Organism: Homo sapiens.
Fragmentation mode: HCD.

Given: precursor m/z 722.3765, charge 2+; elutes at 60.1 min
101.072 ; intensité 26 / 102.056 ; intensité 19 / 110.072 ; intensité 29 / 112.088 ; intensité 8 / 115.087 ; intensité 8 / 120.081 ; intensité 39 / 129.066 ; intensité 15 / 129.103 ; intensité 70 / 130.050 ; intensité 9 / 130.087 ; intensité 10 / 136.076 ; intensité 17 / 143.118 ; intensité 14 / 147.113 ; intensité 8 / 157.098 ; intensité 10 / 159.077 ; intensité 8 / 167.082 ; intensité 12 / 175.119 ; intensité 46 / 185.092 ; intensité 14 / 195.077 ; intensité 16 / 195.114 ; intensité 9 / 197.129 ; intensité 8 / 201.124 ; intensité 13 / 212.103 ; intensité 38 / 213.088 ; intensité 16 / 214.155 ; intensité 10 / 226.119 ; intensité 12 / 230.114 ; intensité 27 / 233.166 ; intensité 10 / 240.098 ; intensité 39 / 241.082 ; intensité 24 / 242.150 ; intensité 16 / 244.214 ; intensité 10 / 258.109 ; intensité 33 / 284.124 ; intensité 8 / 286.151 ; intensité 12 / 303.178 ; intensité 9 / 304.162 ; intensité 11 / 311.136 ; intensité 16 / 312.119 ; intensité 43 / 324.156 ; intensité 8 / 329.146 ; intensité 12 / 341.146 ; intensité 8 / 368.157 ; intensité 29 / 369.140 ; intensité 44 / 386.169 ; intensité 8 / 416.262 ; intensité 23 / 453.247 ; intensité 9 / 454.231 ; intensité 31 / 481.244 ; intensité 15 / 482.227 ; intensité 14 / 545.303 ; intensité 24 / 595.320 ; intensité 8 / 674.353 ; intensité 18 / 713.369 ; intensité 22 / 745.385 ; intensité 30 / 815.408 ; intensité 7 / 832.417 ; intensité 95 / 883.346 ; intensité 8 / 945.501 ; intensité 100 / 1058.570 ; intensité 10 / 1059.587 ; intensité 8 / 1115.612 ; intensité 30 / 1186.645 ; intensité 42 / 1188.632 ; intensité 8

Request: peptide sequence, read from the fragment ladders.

Precursor neutral mass is 1442.738 Da (m/z 722.3765, charge state 2+).

We read the y series from the C-terminus, starting from water plus a proton (19.018):
y1 175.119: +156.101 = R
y2 303.178: +128.059 = Q
y3 416.262: +113.084 = L/I
y4 545.303: +129.041 = E
y5 674.353: +129.050 = E
y6 745.385: +71.032 = A
y7 832.417: +87.032 = S
y8 945.501: +113.084 = L/I
y10 1115.612: +170.111 = a gap that could be A + V, or G + L/I
y11 1186.645: +71.033 = A
Spacing between the final y ion and MH+: 257.10 = a gap that could be A + W, or C(+57.02) + P, or E + Q

b series, reading in from the N-terminus, initial value a proton (1.007):
b2 258.109: +257.102 = a gap that could be A + W, or C(+57.02) + P, or E + Q
b3 329.146: +71.037 = A
b4 386.169: +57.023 = G

From b 386.169, y 945.501 and the neutral mass: 113.08 = L/I

What the steps support is <257.102>AGLLSAEELQR; they leave the rest open. L = Leu or Ile.

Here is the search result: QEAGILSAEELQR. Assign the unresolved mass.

257.102 Da is QE, whose residues add up to 257.101.
Its calculated mass is 1442.737 Da, and the precursor gives 1442.738.

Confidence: very strong, 99%
Fragment matches:
  175.119 y1
  303.178 y2
  416.262 y3
  545.303 y4
  674.353 y5
  745.385 y6
  832.417 y7
  945.501 y8
  1115.612 y10
  1186.645 y11
  258.109 b2
  329.146 b3
  386.169 b4
  286.151 y2-NH3
  240.098 b2-H2O
  241.082 b2-NH3
  311.136 b3-H2O
  312.119 b3-NH3
  368.157 b4-H2O
  369.140 b4-NH3
  481.244 b5-H2O
  482.227 b5-NH3
  101.072 a1
  230.114 a2
  713.369 prec-H2O++
  129.066 internal AG
  159.077 internal SA
  201.124 internal LS
  214.155 internal LQ-CO
  242.150 internal LQ
  102.056 immonium E
  112.088 immonium R-NH3